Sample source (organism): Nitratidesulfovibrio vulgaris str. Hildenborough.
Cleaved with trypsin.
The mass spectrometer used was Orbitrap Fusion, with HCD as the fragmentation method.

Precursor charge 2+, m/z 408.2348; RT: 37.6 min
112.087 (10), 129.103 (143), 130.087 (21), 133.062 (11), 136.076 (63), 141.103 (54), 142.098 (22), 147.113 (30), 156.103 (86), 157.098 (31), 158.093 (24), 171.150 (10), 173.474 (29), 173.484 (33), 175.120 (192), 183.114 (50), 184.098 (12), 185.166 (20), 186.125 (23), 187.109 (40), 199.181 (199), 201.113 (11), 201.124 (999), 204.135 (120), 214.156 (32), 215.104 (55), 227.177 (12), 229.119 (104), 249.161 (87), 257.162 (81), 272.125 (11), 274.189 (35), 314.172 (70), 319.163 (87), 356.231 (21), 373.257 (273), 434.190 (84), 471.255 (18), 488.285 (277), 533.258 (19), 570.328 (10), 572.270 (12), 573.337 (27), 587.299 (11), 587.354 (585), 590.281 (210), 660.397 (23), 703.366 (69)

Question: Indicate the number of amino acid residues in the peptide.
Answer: Peptide length = 7 residues.

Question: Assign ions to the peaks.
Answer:
| m/z | ion |
|---|---|
| 175.120 | y1 +R |
| 274.189 | y2 +V |
| 373.257 | y3 +V |
| 488.285 | y4 +D |
| 587.354 | y5 +V |
| 229.119 | b2 +DI |
| 158.093 | y1-NH3 |
| 257.162 | y2-NH3 |
| 356.231 | y3-NH3 |
| 471.255 | y4-NH3 |
| 570.328 | y5-NH3 |
| 201.124 | a2 |
| 187.109 | int. VD-CO |
| 215.104 | int. VD |
| 314.172 | int. VDV |
| 112.087 | immonium R-NH3 |

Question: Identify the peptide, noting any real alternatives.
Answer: DIVDVVR
Estimated confidence: 0.98
Other contenders: none close
Looks chimeric with: LLGVDDGK [z=2] - y1 147.113, y2 204.135, b2 227.177, y3 319.163, y4 434.190, y5 533.258, y6 590.281, y7 703.366